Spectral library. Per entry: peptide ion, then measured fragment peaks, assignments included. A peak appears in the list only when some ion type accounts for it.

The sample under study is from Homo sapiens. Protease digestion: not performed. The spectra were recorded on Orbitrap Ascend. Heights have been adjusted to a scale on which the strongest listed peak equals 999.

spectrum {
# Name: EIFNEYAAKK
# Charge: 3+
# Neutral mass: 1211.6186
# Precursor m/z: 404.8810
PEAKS
(120.081,999) [imm(F)]; (129.102,234) [y1-H2O]; (130.086,74) [y1-NH3]; (136.076,281) [imm(Y)]; (147.113,71) [y1]; (200.140,66) [int. AK]
(215.139,225) [a2]; (262.119,117) [int. FN]; (275.208,71) [y2]; (346.191,118) [y6-H2O^2]; (346.246,82) [y3]; (417.282,210) [y4]
(477.243,41) [y8-NH3^2]; (580.347,289) [y5]; (691.377,60) [y6-H2O]; (709.391,181) [y6]; (806.405,94) [y7-NH3]; (823.435,400) [y7]
(970.501,202) [y8]
}
Conf.: almost certain, 99%

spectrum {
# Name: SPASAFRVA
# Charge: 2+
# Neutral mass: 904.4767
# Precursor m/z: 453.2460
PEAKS
(120.081,272) [imm(F)]; (157.097,323) [a2]; (185.093,130) [b2]; (256.130,178) [b3]; (345.225,93) [y3]; (400.723,89) [y8-H2O^2]
(492.293,106) [y4]; (563.331,224) [y5]; (650.362,857) [y6]; (721.400,999) [y7]; (818.451,519) [y8]
}
Conf.: almost certain, 99%

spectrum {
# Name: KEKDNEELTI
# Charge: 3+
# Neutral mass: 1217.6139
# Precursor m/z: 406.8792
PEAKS
(132.102,683) [y1]; (215.139,205) [y2-H2O]; (233.150,204) [y2]; (240.135,161) [b2-H2O]; (354.165,98) [int. EEL-H2O]; (372.176,79) [int. EEL]
(428.689,215) [b7-NH3^2]; (485.232,183) [b8-NH3^2]; (493.743,179) [b8^2]; (615.311,128) [b5]; (726.338,81) [b6-H2O]; (744.353,213) [b6]
(845.406,508) [a7]; (856.372,121) [b7-NH3]; (873.397,999) [b7]; (958.488,295) [a8]; (986.484,159) [b8]; (1069.520,191) [b9-H2O]
}
Conf.: almost certain, 99%

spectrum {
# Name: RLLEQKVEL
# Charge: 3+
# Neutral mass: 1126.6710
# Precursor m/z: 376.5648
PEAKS
(132.102,233) [y1]; (201.123,58) [int. VE-CO]; (229.118,85) [int. VE]; (242.198,371) [a2]; (243.134,181) [y2-H2O]; (253.166,66) [b2-NH3]
(270.193,999) [b2]; (355.282,457) [a3]; (356.229,94) [int. QKV]; (365.267,56) [b3-H2O]; (383.277,967) [b3]; (484.325,159) [a4]
(485.272,54) [int. EQKV]; (488.308,126) [y4]; (512.320,591) [b4]; (598.359,87) [y5-H2O]; (599.339,98) [y5-NH3]; (612.382,125) [a5]
(616.369,48) [y5]; (622.369,89) [b5-H2O]; (640.378,596) [b5]; (751.452,106) [b6-NH3]; (768.473,293) [b6]; (839.548,78) [a7]
(849.531,644) [b7-H2O]; (867.541,298) [b7]; (996.584,288) [b8]
}
Conf.: almost certain, 99%